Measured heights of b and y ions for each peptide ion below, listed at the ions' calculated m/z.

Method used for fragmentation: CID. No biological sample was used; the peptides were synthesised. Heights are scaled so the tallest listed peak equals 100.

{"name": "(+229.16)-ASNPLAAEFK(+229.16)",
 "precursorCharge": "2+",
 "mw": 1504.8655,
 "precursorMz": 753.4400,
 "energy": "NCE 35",
 "mz_values": [301.207,376.276,388.239,502.282,502.803,523.344,599.335,652.387,712.419,723.424,783.456,794.461,854.493,907.545,983.536,1004.598,1118.641,1130.604,1205.673],
 "intensity_values": [13,17,17,57,7,54,13,28,32,48,37,41,22,10,43,100,15,15,22],
 "ion": ["b1+","y1+","b2+","b3+","y7++","y2+","b4+","y3+","b5+","y4+","b6+","y5+","b7+","y6+","b8+","y7+","y8+","b9+","y9+"]}

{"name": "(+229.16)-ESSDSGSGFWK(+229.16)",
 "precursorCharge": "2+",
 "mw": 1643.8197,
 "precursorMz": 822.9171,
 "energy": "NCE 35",
 "mz_values": [359.213,376.276,446.245,533.277,562.355,648.304,709.423,735.336,766.445,792.357,853.477,879.389,910.498,936.411,997.530,1083.479,1112.557,1199.589,1269.558,1286.621],
 "intensity_values": [13,19,6,4,21,100,8,10,16,9,7,8,13,7,90,19,7,9,14,21],
 "ion": ["b1+","y1+","b2+","b3+","y2+","b4+","y3+","b5+","y4+","b6+","y5+","b7+","y6+","b8+","y7+","b9+","y8+","y9+","b10+","y10+"]}

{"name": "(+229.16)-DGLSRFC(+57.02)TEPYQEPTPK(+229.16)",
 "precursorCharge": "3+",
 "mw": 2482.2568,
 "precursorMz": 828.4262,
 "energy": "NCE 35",
 "mz_values": [336.218,345.197,376.276,402.219,473.328,515.303,574.376,583.795,594.827,602.335,648.316,659.348,671.429,696.843,758.436,778.374,789.887,800.472,842.404,905.504,906.925,928.530,941.472,955.451,984.988,1005.975,1054.501,1070.041,1091.593,1166.583,1188.646,1295.625,1555.741,1812.842],
 "intensity_values": [1,7,4,2,44,3,2,3,5,2,43,1,55,8,2,15,1,12,32,2,100,3,3,7,7,9,1,16,2,5,15,10,3,3],
 "ion": ["y4++","b1+","y1+","b2+","y2+","b3+","y3+","b8++","y8++","b4+","b9++","y9++","y4+","b10++","b5+","b11++","y11++","y5+","b12++","b6+","b13++","y6+","y13++","b14++","y14++","b15++","b16++","y16++","y7+","b8+","y8+","b9+","b11+","b13+"]}

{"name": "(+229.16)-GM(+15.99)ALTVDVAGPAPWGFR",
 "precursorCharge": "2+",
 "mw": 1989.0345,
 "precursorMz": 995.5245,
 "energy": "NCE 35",
 "mz_values": [287.192,379.209,434.227,505.264,618.348,662.341,686.854,719.396,733.378,743.396,818.464,830.431,852.432,887.452,933.491,958.489,1032.560,1057.558,1103.597,1160.618,1172.585,1271.653,1328.708,1372.701,1485.785,1556.822,1611.840,1815.930],
 "intensity_values": [2,2,2,5,8,16,1,6,2,1,6,16,2,27,47,29,9,100,12,7,21,14,9,21,7,6,2,2],
 "ion": ["b1+","y3+","b2+","b3+","b4+","y5+","y13++","b5+","y6+","y14++","b6+","y7+","y16++","y8+","b7+","y9+","b8+","y10+","b9+","b10+","y11+","y12+","b12+","y13+","y14+","y15+","b14+","b16+"]}

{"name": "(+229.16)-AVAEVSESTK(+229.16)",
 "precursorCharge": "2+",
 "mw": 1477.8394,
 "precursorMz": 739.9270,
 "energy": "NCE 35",
 "mz_values": [301.207,376.276,400.276,471.313,477.323,564.355,600.355,693.398,699.424,780.430,786.456,879.498,915.498,1002.531,1008.541,1079.578,1103.578,1178.647],
 "intensity_values": [44,26,54,35,19,71,100,20,64,97,18,72,35,13,37,67,6,36],
 "ion": ["b1+","y1+","b2+","b3+","y2+","y3+","b4+","y4+","b5+","y5+","b6+","y6+","b7+","b8+","y7+","y8+","b9+","y9+"]}

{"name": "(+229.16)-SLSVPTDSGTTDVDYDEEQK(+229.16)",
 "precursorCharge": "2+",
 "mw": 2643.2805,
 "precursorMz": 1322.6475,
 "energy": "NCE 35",
 "mz_values": [376.276,430.286,504.334,517.318,616.387,633.377,713.440,762.419,814.487,858.394,877.446,929.514,1014.958,1016.546,1040.510,1064.492,1073.568,1108.008,1155.537,1174.615,1254.605,1275.663,1369.632,1390.690,1470.680,1489.758,1571.727,1604.785,1628.749,1715.781,1767.849,1830.808,1882.875,1931.856],
 "intensity_values": [3,16,14,58,81,10,2,44,4,1,11,100,9,9,88,2,5,1,28,6,58,9,11,40,10,11,6,48,11,93,4,4,24,4],
 "ion": ["y1+","b2+","y2+","b3+","b4+","y3+","b5+","y4+","b6+","y13++","y5+","b7+","y16++","b8+","y6+","y17++","b9+","y18++","y7+","b10+","y8+","b11+","y9+","b12+","y10+","b13+","y11+","b14+","y12+","y13+","b15+","y14+","b16+","y15+"]}

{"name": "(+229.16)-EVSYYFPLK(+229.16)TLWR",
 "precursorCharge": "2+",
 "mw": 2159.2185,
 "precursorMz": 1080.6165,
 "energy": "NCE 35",
 "mz_values": [359.213,361.198,458.281,474.282,545.313,571.866,575.330,645.400,708.377,726.932,793.455,808.464,843.979,851.980,871.440,900.521,901.514,932.588,993.561,1018.508,1045.672,1115.561,1142.725,1228.645,1289.793,1452.856,1585.903,1615.920,1686.951,1702.952,1800.035,1802.020,1986.114],
 "intensity_values": [25,2,22,3,29,5,7,4,35,4,12,8,28,11,64,16,35,10,20,48,5,4,100,5,58,42,6,18,4,34,3,20,7],
 "ion": ["b1+","y2+","b2+","y3+","b3+","y7++","y4+","y8++","b4+","y9++","b9++","y10++","b10++","y11++","b5+","b11++","y12++","y5+","b12++","b6+","y6+","b7+","y7+","b8+","y8+","y9+","b9+","y10+","b10+","y11+","b11+","y12+","b12+"]}

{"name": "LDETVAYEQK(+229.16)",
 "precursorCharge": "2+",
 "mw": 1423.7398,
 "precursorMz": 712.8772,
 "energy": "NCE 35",
 "mz_values": [229.118,358.161,376.276,459.209,483.777,504.334,534.300,558.277,598.822,629.314,633.377,656.335,792.377,796.440,867.477,921.420,966.546,1049.479,1067.593],
 "intensity_values": [1,3,36,9,3,39,5,23,10,18,56,4,18,60,100,19,13,14,8],
 "ion": ["b2+","b3+","y1+","b4+","y6++","y2+","y7++","b5+","y8++","b6+","y3+","y9++","b7+","y4+","y5+","b8+","y6+","b9+","y7+"]}

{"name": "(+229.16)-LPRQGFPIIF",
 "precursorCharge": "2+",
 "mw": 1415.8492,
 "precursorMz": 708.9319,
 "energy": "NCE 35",
 "mz_values": [279.170,343.254,391.248,464.782,489.307,513.308,537.808,569.850,596.408,626.392,636.376,693.397,724.467,781.488,928.557,1074.609,1138.693,1251.777],
 "intensity_values": [5,18,2,10,6,37,2,100,5,67,13,4,1,2,19,44,20,2],
 "ion": ["y2+","b1+","b5++","b6++","y4+","b7++","y9++","b8++","b3+","b9++","y5+","y6+","b4+","b5+","b6+","y9+","b8+","b9+"]}

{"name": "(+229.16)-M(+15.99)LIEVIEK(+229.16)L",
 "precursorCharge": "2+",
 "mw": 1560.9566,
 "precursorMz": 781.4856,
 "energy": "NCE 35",
 "mz_values": [377.206,489.360,490.290,603.374,618.402,715.938,731.486,732.416,830.555,831.485,944.569,959.597,1072.682,1073.611,1185.766],
 "intensity_values": [19,65,25,31,47,100,58,35,62,32,22,91,59,36,51],
 "ion": ["b1+","y2+","b2+","b3+","y3+","b8++","y4+","b4+","y5+","b5+","b6+","y6+","y7+","b7+","y8+"]}

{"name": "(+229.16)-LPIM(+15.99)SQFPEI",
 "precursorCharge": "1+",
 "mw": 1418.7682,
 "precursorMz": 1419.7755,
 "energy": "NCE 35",
 "mz_values": [505.266,553.391,700.427,720.356,787.459,915.517,1062.586,1077.529,1159.638,1288.681],
 "intensity_values": [2,7,5,19,5,28,100,24,2,23],
 "ion": ["y4+","b3+","b4+","y6+","b5+","b6+","b7+","y9+","b8+","b9+"]}